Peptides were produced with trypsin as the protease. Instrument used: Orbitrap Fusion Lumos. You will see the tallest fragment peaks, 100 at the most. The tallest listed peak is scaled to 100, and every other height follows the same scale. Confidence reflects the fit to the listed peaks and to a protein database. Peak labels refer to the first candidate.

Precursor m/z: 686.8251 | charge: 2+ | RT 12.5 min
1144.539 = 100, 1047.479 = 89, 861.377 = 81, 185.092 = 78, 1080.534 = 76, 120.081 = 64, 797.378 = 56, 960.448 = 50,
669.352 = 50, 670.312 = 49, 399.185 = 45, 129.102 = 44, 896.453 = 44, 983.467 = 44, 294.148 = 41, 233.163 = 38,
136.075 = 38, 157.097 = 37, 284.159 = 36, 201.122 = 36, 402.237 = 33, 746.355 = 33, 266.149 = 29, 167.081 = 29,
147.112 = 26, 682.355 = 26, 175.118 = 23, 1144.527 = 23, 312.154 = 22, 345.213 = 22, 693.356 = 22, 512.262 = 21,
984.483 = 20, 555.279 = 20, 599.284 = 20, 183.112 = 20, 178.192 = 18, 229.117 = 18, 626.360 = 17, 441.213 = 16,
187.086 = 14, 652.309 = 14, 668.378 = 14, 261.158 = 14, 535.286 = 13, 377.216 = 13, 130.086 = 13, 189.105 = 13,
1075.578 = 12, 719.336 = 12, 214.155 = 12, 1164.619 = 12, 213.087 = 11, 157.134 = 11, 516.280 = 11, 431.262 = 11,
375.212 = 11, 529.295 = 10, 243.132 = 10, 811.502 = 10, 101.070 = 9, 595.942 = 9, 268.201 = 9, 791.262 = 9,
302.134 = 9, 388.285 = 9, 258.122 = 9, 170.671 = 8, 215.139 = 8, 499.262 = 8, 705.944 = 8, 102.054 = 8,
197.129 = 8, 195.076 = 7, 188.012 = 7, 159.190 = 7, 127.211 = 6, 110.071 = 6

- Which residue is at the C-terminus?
  Lysine [K].

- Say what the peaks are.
  1144.539 is y10 | 1047.479 is y9 | 861.377 is y7 | 1080.534 is y10-64 | 120.081 is imm. F | 797.378 is y7-64 | 960.448 is y8 | 399.185 is int. DPSV | 129.102 is y1-18 | 896.453 is y8-64 | 294.148 is y2 | 284.159 is int. PSV | 201.122 is a2 | 746.355 is y6 | 266.149 is int. PSV-18 | 147.112 is y1 | 682.355 is y6-64 | 512.262 is b5 | 599.284 is y5 | 229.117 is b2 | 441.213 is y3 | 535.286 is y5-64 | 377.216 is y3-64 | 130.086 is y1-17 | 302.134 is int. SVD

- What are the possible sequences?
  LDPSVDFSAFM[Oxidation]K, probability 99%

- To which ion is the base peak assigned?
  The signal at m/z 1144.539 corresponds to y10, namely the last 10 residues (PSVDFSAFMK), charge 1+.

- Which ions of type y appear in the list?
  y1, y2, y3, y5, y6, y7, y8, y9 and y10.